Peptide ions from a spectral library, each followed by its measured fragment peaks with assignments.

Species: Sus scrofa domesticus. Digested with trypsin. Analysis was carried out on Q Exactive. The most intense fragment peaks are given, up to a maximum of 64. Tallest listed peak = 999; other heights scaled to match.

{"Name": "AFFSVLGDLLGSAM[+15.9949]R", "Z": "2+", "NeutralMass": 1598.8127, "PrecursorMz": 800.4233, "peaks": [[109.396, 44], [120.081, 859, "imm(F)"], [129.102, 52], [136.076, 52], [140.143, 109], [159.113, 52, "internal SV-CO"], [175.119, 144, "y(1)"], [187.108, 50, "internal SV"], [191.118, 490, "a(2)"], [207.113, 45, "internal FS-CO"], [217.097, 75, "internal FS-H2O"], [219.113, 622, "b(2)"], [235.108, 133, "internal FS"], [240.134, 102], [267.149, 55, "internal FF-CO"], [273.159, 71], [282.180, 44], [286.138, 58, "internal LGD"], [288.135, 41], [295.144, 56, "internal FF"], [316.165, 203, "internal FSV-H2O"], [321.160, 71], [329.191, 40, "y(3)-CH4SO"], [334.176, 53, "internal FSV"], [353.219, 99], [359.207, 44], [364.165, 113], [366.181, 154, "b(3)"], [371.230, 43, "internal LLGS"], [387.202, 221], [393.191, 40, "y(3)"], [405.213, 50], [416.225, 65, "y(4)-CH4SO"], [420.228, 45], [435.202, 415, "b(4)-H2O"], [453.212, 111, "b(4)"], [454.223, 37], [473.246, 315, "y(5)-CH4SO"], [480.222, 76, "y(4)"], [489.249, 55], [500.290, 41], [506.277, 70], [507.260, 43], [524.291, 42, "a(5)"], [534.271, 140, "b(5)-H2O"], [537.245, 316, "y(5)"], [552.279, 38, "b(5)"], [586.331, 187, "y(6)-CH4SO"], [650.330, 147, "y(6)"], [699.414, 366, "y(7)-CH4SO"], [763.413, 157, "y(7)"], [814.441, 192, "y(8)-CH4SO"], [844.439, 40], [871.462, 999, "y(9)-CH4SO"], [878.440, 102, "y(8)"], [935.461, 535, "y(9)"], [984.547, 868, "y(10)-CH4SO"], [1048.545, 401, "y(10)"], [1083.616, 169, "y(11)-CH4SO"], [1085.964, 49], [1147.610, 69, "y(11)"], [1170.648, 223, "y(12)-CH4SO"], [1234.647, 86, "y(12)"], [1317.718, 75, "y(13)-CH4SO"]]}
Estimated probability: 0.90

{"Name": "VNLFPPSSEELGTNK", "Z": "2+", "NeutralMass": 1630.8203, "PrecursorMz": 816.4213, "peaks": [[101.071, 135], [102.055, 39, "imm(E)"], [110.072, 296], [120.081, 628, "imm(F)"], [129.102, 585, "y(1)-H2O"], [130.086, 116, "y(1)-NH3"], [136.076, 286], [138.055, 153], [143.118, 38, "internal LG-CO"], [147.113, 144, "y(1)"], [163.432, 39], [169.097, 41], [171.113, 68, "internal LG"], [173.128, 70], [175.119, 163], [178.053, 74], [183.113, 43], [185.092, 42, "internal PS"], [185.165, 91], [186.088, 39], [197.092, 78, "b(2)-NH3"], [197.128, 74], [199.181, 100], [200.139, 85, "internal NL-CO"], [201.123, 41], [207.113, 88], [212.103, 66], [213.160, 38], [214.118, 999, "b(2)"], [216.097, 41, "internal TN"], [226.119, 39], [226.154, 40], [227.176, 82], [228.134, 89, "internal NL"], [237.124, 77], [240.136, 58], [244.129, 44, "y(2)-NH3"], [244.165, 69], [258.145, 37], [267.149, 98], [282.181, 41], [299.207, 39, "a(3)"], [325.187, 69], [327.202, 508, "b(3)"], [355.069, 69], [419.223, 77, "y(4)"], [429.248, 68], [531.255, 84, "y(10)²⁺"], [579.785, 472, "y(11)²⁺"], [627.259, 85, "internal PPSSEE"], [662.317, 111], [740.345, 83], [753.301, 37], [756.580, 69], [952.502, 37], [964.451, 98, "y(9)"], [1013.438, 73], [1061.519, 148, "y(10)"], [1062.503, 85], [1110.563, 42], [1140.547, 105, "y(11)-H2O"], [1158.563, 803, "y(11)"], [1191.622, 67], [1305.609, 41]]}
Estimated probability: 0.99